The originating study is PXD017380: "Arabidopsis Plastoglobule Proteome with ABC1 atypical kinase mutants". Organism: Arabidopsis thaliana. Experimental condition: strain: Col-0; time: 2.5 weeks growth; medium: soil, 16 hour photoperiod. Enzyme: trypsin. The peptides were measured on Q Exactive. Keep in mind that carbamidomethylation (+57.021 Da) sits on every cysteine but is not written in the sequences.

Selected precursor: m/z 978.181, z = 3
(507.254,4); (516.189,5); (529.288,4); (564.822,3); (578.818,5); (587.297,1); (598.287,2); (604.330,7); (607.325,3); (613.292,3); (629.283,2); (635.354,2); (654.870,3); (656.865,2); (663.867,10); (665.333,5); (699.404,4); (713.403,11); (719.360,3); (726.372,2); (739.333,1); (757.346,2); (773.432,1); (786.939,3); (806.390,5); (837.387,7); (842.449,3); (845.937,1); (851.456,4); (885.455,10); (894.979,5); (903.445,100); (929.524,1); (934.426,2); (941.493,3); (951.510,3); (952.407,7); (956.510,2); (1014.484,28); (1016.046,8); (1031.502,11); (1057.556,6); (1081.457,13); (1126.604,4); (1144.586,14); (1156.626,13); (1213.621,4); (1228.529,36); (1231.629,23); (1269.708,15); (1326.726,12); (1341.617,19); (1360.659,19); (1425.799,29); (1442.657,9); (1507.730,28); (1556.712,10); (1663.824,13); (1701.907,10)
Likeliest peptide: VTKSKPETGEVIGVFESLQPSDTDLGAK [90%]
Elemental formula: C128H210N32O46; Calculated mass: 2931.5077 Da; Explained intensity: 70%; Bond coverage: 13 of 27; Order taken from the database: V1-E10, T23-K28
Interpreted peaks:
604.330,y6+
719.360,y7+ +D
806.390,y8+ +S
903.445,y9+ +P
1031.502,y10+ +Q
1144.586,y11+ +L
1231.629,y12+ +S
1360.659,y13+ +E
1507.730,y14+ +F
1663.824,y16+ +GV
1057.556,b10+
529.288,b10++
1156.626,b11+ +V
578.818,b11++
1269.708,b12+ +I
635.354,b12++
1326.726,b13+ +G
663.867,b13++
1425.799,b14+ +V
713.403,b14++
786.939,b15++ +F
1701.907,b16+ +E
851.456,b16++
894.979,b17++ +S
951.510,b18++ +L
587.297,y6-NH3+
1014.484,y10-NH3+
507.254,y10-H2O++
1213.621,y12-H2O+
654.870,b13-H2O++
842.449,b16-H2O++
629.283,PSDTDL internal